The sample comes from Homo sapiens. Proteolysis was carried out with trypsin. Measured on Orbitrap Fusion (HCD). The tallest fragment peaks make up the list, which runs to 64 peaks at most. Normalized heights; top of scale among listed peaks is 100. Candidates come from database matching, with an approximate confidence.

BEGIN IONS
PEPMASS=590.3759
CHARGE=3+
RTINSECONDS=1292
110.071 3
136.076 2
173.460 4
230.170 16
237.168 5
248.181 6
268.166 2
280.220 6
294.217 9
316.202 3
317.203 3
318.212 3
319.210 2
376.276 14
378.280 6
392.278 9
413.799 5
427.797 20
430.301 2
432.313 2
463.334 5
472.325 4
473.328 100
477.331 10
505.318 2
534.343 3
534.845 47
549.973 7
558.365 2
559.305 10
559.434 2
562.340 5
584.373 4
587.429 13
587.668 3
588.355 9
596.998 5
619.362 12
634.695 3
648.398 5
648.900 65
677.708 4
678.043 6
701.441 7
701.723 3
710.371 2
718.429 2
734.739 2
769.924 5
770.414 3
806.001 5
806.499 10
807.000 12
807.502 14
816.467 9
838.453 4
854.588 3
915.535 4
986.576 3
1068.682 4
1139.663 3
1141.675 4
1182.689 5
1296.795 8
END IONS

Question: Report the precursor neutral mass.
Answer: Applying (m/z − 1.00728) × 3 yields 1768.106 Da.

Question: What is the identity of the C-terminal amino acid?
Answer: Lysine [K].

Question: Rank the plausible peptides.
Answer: (tmt)-K(tmt)PVAVDLDPK(tmt) (0.99)

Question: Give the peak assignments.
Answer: y1 376.276 | y2 473.328 | y2^2+ 237.168 | y3 588.355 | y4 701.441 | y5 816.467 | y6 915.535 | y7 986.576 | y9 1182.689 | b1 587.429 | b1^2+ 294.217 | b3^2+ 392.278 | b4 854.588 | b4^2+ 427.797 | b5^2+ 477.331 | b6 1068.682 | b6^2+ 534.845 | b8 1296.795 | b8^2+ 648.900 | a1 559.434 | prec-H2O^3+ 584.373 | internal PVA 268.166 | whole tag 230.170

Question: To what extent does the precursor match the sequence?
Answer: The deviation from the calculated m/z of 590.3762 is -0.5 ppm.

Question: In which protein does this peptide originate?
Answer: Dynein axonemal heavy chain 17 (DNAH17, Q9UFH2), residues 2151 to 2160.